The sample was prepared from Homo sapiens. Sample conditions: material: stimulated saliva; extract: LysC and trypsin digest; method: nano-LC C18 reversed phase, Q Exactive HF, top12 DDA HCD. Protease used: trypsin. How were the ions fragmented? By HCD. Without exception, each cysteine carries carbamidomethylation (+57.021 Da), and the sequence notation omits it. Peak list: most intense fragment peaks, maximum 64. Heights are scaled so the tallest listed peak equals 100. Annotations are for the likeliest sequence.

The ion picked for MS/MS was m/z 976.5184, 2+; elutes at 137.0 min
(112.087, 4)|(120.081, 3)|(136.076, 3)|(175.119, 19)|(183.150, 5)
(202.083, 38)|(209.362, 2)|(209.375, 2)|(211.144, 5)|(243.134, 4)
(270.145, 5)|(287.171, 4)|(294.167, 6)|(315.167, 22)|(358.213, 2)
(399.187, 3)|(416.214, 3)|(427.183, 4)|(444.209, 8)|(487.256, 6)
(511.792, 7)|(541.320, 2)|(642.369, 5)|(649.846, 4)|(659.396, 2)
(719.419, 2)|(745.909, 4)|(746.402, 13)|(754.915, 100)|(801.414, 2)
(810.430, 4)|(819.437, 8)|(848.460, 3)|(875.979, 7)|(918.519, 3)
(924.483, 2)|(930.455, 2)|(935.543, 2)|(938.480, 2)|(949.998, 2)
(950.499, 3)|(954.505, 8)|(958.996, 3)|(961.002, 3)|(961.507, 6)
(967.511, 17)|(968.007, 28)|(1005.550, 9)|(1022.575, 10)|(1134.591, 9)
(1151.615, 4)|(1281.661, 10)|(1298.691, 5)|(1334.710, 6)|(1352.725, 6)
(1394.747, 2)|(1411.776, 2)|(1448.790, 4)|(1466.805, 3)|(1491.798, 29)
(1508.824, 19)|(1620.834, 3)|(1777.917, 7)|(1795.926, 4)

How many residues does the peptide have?
Its length is 16 residues.

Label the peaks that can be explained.
754.915 is y12++, 202.083 is b2, 1491.798 is y12-NH3, 968.007 is prec-NH3++, 315.167 is b3, 175.119 is y1, 1508.824 is y12, 967.511 is prec-H2O++, 746.402 is y12-NH3++, 1281.661 is y10-NH3, 1022.575 is y8, 1005.550 is y8-NH3, 1134.591 is y9-NH3, 819.437 is y13++, 444.209 is b4, 875.979 is y14++, 511.792 is y8++, 1777.917 is b15, 487.256 is int. EPLF, 642.369 is y5-NH3, 1298.691 is y10, 211.144 is int. PL, 183.150 is int. PL-CO, 112.087 is imm. R-NH3, 243.134 is int. LE, 1151.615 is y9, 810.430 is y13-H2O++, 427.183 is b4-NH3, 287.171 is a3, 745.909 is y12-H2O++, 649.846 is y10++, 120.081 is imm. F, 136.076 is imm. Y, 918.519 is y7-NH3, 1620.834 is y13-NH3, 416.214 is a4, 358.213 is int. PLF, 541.320 is y4-NH3, 659.396 is y5, 935.543 is y7, 924.483 is y15-NH3++, 1411.776 is y11, 1394.747 is y11-NH3, 801.414 is b7, 930.455 is b8

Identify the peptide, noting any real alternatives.
SNLEPLFESYITNLRR (99%)